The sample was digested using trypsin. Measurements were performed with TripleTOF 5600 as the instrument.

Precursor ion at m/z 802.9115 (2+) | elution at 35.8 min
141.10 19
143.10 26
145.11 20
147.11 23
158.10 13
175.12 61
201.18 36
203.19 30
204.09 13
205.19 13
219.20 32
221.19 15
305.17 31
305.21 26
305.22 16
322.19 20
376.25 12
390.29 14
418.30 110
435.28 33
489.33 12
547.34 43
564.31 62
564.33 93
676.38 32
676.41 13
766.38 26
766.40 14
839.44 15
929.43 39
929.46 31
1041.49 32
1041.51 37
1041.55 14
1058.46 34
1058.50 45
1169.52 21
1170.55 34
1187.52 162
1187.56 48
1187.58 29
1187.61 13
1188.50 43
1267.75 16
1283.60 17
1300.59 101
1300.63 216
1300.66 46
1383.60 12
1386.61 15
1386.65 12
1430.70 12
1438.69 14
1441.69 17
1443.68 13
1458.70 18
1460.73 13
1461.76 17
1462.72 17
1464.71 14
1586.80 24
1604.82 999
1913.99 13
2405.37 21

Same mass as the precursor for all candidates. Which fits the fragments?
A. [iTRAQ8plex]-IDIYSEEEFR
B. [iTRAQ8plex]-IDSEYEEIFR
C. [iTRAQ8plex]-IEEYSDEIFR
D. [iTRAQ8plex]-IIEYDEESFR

[iTRAQ8plex]-IEEYSDEIFR, option C. Matched ions (b and y): 5 for A, 9 for B, 15 for C and 5 for D.

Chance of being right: 0.99
Peaks accounted for: 175.12 y1; 305.17 y2-NH3; 322.19 y2; 418.30 b1; 435.28 y3; 547.34 b2; 564.31 y4; 676.38 b3; 766.38 y6; 839.44 b4; 929.43 y7; 1041.51 b6; 1058.46 y8; 1169.52 y9-H2O; 1170.55 b7; 1187.52 y9; 1430.70 b9; 1604.82 p